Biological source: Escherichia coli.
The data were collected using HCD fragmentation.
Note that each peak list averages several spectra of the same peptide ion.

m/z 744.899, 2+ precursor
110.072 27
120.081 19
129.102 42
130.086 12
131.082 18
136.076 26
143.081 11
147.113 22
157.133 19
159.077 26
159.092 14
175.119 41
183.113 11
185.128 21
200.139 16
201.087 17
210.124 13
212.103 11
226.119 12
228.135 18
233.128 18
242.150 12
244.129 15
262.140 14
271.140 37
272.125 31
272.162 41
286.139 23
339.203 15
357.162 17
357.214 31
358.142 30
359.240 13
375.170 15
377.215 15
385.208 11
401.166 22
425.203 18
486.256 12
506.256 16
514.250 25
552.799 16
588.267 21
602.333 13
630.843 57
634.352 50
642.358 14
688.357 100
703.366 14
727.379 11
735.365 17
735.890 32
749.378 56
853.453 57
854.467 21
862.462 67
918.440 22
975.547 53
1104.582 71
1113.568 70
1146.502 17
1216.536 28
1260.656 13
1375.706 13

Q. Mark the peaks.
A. 175.119 [y1 +R], 377.215 [y3 +TT], 506.256 [y4 +E], 634.352 [y5 +K], 749.378 [y6 +D], 862.462 [y7 +L], 975.547 [y8 +L], 1104.582 [y9 +E], 552.799 [y9^2+], 602.333 [y10^2+ +V], 630.843 [y11^2+ +G], 1375.706 [y12 +N[+0.9840]], 688.357 [y12^2+], 286.139 [b3 +LN[+0.9840]G], 385.208 [b4 +V], 514.250 [b5 +E], 357.214 [a4], 486.256 [a5], 735.890 [parent-H2O^2+], 244.129 [int(DK)], 272.125 [int(N[+0.9840]GV)], 401.166 [int(N[+0.9840]GVE)]

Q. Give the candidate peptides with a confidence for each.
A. LN[+0.9840]GVELLDKETTR, 0.99

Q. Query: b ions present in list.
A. b3, b4 and b5.

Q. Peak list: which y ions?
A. y1, y3, y4, y5, y6, y7, y8, y9, y10, y11 and y12.

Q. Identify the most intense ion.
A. The identity of the m/z 688.357 peak is y12^2+: the last 12 residues (NGVELLDKETTR), charge 2+.

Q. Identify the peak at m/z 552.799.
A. For m/z 552.799, the assignment is y9^2+: the last 9 residues (ELLDKETTR), charge 2+.